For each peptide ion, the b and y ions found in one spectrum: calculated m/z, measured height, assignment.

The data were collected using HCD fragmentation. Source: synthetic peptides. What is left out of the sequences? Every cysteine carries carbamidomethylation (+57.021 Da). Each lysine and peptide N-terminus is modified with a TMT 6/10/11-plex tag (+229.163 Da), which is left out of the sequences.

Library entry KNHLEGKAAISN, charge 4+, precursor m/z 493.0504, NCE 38
1) 546.3416=1000 b9+++
2) 419.7686=620 b3++
3) 522.6625=460 b8+++
4) 133.0608=300 y1
5) 498.9835=200 b7+++
6) 220.0928=180 y2
7) 584.0363=180 b10+++
8) 476.3106=120 b4++
9) 351.2392=80 b2++
10) 540.8319=80 b5++
11) 360.8904=70 b5+++
12) 613.0469=60 b11+++
13) 317.8762=50 b4+++
14) 379.8976=50 b6+++
15) 280.1815=40 b3+++
16) 569.3427=40 b6++
17) 294.2177=30 b1++
18) 783.4902=30 b8++
19) 566.3322=20 y9++

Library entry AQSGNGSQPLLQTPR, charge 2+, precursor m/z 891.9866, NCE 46
1) 301.2073=1000 b1
2) 429.2659=660 b2
3) 175.1190=600 y1
4) 272.1717=550 y2
5) 959.4744=500 b8
6) 831.4158=440 b7
7) 687.3623=350 b5
8) 744.3838=350 b6
9) 516.2979=270 b3
10) 573.3194=240 b4
11) 824.4988=170 y7
12) 614.3621=100 y5
13) 501.2780=90 y4
14) 373.2194=60 y3
15) 1267.6753=40 y12
16) 952.5574=30 y8
17) 1039.5895=30 y9
18) 1096.6110=30 y10
19) 1169.6112=30 b10
20) 1056.5271=20 b9
21) 1354.7074=20 y13

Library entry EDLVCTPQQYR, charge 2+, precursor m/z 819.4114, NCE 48
1) 474.2397=1000 b2
2) 587.3238=320 b3
3) 175.1190=260 y1
4) 359.2128=200 b1
5) 686.3922=120 b4
6) 338.1823=50 y2
7) 691.3522=40 y5
8) 466.2408=30 y3
9) 846.4229=30 b5

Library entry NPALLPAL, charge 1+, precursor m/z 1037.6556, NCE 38
1) 512.3030=1000 b3
2) 344.2131=760 b1
3) 625.3871=740 b4
4) 597.3970=240 y6
5) 441.2659=190 b2
6) 738.4711=140 b5
7) 300.1918=90 y3
8) 413.2758=30 y4
9) 203.1390=10 y2

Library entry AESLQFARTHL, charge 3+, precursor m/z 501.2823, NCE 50
1) 430.2499=1000 b2
2) 517.2819=870 b3
3) 301.2073=450 b1
4) 269.1608=230 y2
5) 630.3660=120 b4
6) 744.4152=90 y6
7) 597.3467=70 y5
8) 758.4246=70 b5
9) 370.2085=60 y3
10) 132.1019=40 y1
11) 566.8193=30 b8++
12) 872.4737=30 y7
13) 905.4930=30 b6

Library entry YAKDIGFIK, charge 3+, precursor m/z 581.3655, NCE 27
1) 468.7814=1000 b4++
2) 525.3234=350 b5++
3) 806.5338=290 y5
4) 693.4497=210 y4
5) 376.2757=130 y1
6) 627.3683=120 b7++
7) 675.4315=100 y8++
8) 683.9104=100 b8++
9) 553.8342=90 b6++
10) 393.2336=60 b1
11) 489.3598=50 y2
12) 636.4282=50 y3
13) 411.2679=40 b3++
14) 639.9129=30 y7++

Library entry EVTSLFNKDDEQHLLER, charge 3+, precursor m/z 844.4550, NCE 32
1) 804.4377=1000 b10++
2) 924.4897=750 y7
3) 175.1190=710 y1
4) 1179.1230=710 b16++
5) 746.9242=640 b9++
6) 932.9883=630 b12++
7) 359.2128=420 b1
8) 1039.5167=400 y8
9) 1087.0762=380 y16++
10) 1037.5420=360 y15++
11) 868.9590=350 b11++
12) 795.4471=300 y6
13) 1001.5178=300 b13++
14) 458.2812=270 b2
15) 559.3289=190 b3
16) 759.4450=190 b5
17) 813.4258=190 y11++
18) 756.4044=170 y10++
19) 886.9601=170 y12++
20) 646.3609=160 b4
21) 667.3886=160 y5
22) 1114.6018=160 b15++
23) 689.4108=150 b8++
24) 906.5134=150 b6
25) 987.0181=150 y14++
26) 1058.0598=150 b14++
27) 1154.5437=150 y9
28) 417.2456=130 y3
29) 943.5021=120 y13++
30) 530.3297=100 y4
31) 1020.5563=90 b7
32) 304.1616=70 y2

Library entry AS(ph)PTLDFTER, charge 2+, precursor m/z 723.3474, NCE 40
1) 552.2776=1000 y4
2) 175.1190=740 y1
3) 978.4891=430 y8
4) 301.2073=410 b1
5) 304.1616=90 y2
6) 667.3046=80 y5
7) 780.3887=70 y6
8) 894.4171=70 b6
9) 405.2092=60 y3
10) 468.2057=50 b2

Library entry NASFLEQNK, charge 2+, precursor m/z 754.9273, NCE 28
1) 376.2757=1000 y1
2) 747.4199=909 y4
3) 344.2131=818 b1
4) 618.3773=746 y3
5) 1094.6044=727 y7
6) 891.4774=691 b6
7) 415.2502=655 b2
8) 502.2823=563 b3
9) 649.3507=509 b4
10) 762.4348=473 b5
11) 860.5039=473 y5
12) 490.3187=436 y2
13) 1165.6415=327 y8
14) 1007.5723=309 y6
15) 1019.5359=255 b7
16) 1133.5789=109 b8

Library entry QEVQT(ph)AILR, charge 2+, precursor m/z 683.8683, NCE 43
1) 175.1190=1000 y1
2) 487.2714=670 b2
3) 586.3398=420 b3
4) 358.2288=330 b1
5) 714.3984=190 b4
6) 288.2030=160 y2
7) 472.3242=160 y4
8) 401.2871=90 y3